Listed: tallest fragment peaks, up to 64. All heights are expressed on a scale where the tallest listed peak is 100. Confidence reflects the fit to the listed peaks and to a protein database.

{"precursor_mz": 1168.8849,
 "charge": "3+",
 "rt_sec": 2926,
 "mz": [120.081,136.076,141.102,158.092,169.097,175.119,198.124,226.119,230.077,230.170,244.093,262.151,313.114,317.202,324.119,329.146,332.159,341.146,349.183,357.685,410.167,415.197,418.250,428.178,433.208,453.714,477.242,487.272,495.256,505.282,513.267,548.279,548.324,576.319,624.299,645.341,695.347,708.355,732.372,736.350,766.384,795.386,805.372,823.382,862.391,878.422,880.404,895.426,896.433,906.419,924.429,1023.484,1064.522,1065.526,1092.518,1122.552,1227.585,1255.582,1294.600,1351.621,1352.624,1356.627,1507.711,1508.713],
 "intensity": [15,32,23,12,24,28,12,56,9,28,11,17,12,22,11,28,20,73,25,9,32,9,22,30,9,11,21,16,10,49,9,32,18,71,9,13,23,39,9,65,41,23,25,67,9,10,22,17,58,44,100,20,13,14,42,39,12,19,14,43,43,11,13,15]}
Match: [TMT6plex]-STSAC[Carbamidomethyl]STPAYTPQDSLTGVGGDVQEAFAQSSR, very strong, 99%
Error: +0.4 ppm | Matched intensity: 90% | Source protein: Dystrobrevin, alpha (Dtna, A0A8I6AQU5) | Protein positions: 576-607 | Measured neutral mass: 3503.633 Da
Assigned peaks:
- 120.08: imm F
- 136.08: imm Y
- 141.10: int(PA-28)
- 158.09: y1-17
- 169.10: int(PA)
- 175.12: y1
- 198.12: int(PQ-28)
- 226.12: int(PQ)
- 230.08: int(GGD)
- 230.17: cleaved tag
- 244.09: int(QD)
- 262.15: y2
- 317.20: b1
- 329.15: int(QEA)
- 332.16: y3-17
- 341.15: int(PQD)
- 349.18: y3
- 418.25: b2
- 428.18: int(PQDS)
- 433.21: int(TPAY)
- 477.24: y4
- 487.27: b3-18
- 505.28: b3
- 548.28: y5
- 548.32: a4
- 576.32: b4
- 695.35: y6
- 708.36: a5
- 736.35: b5
- 766.38: y7
- 795.39: a6
- 805.37: b6-18
- 823.38: b6
- 895.43: y8
- 896.43: y18-17^2
- 906.42: b7-18
- 924.43: b7
- 1023.48: y9
- 1064.52: a9
- 1065.53: a9 iso1
- 1092.52: b9
- 1122.55: y10
- 1227.59: a10
- 1255.58: b10
- 1294.60: y12
- 1351.62: y13
- 1352.62: y13 iso1
- 1356.63: b11
- 1507.71: y15
- 1508.71: y15 iso1

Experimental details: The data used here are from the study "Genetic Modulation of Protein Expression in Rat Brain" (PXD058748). Organism(s): Rattus norvegicus. Sample details: material: whole brain. Digestion: trypsin. MS2 spectra: HCD, acquired on Orbitrap Fusion.